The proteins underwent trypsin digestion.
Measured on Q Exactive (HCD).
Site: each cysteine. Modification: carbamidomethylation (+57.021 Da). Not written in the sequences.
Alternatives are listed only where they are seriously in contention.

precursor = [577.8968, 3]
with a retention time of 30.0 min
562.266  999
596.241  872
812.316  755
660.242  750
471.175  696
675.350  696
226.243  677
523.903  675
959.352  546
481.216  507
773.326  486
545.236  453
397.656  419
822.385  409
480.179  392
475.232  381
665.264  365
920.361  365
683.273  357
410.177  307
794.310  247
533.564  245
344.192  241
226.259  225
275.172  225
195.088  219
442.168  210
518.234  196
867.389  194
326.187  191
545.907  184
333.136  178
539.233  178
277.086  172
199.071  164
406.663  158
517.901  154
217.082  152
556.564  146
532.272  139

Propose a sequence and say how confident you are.
HGSAGADSEM(+15.99)LSMS(+79.97)QK
Match confidence: confident, 99%

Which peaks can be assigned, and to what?
mz,ion
275.17,y2
442.17,y3
660.24,y5
773.33,y6
920.36,y7
195.09,b2
410.18,b5
481.22,b6
596.24,b7
683.27,b8
812.32,b9
406.66,b9++
959.35,b10
480.18,b10++
344.19,y3-H3PO4
475.23,y4-H3PO4
562.27,y5-H3PO4
675.35,y6-H3PO4
822.39,y7-H3PO4
665.26,b8-H2O
333.14,b8-H2O++
794.31,b9-H2O
397.66,b9-H2O++
471.18,b10-H2O++
545.24,precursor-H3PO4+++
556.56,precursor-CH4SO+++
199.07,internal SE-H2O
217.08,internal SE
277.09,internal EM(+15.99)

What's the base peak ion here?
m/z 562.266 is y5-H3PO4: the last 5 residues (SMSQK), charge 1+ after loss of phosphoric acid.

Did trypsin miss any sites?
The peptide contains none.

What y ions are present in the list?
y2, y3, y5, y6 and y7.

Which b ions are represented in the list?
b2, b5, b6, b7, b8, b9 and b10.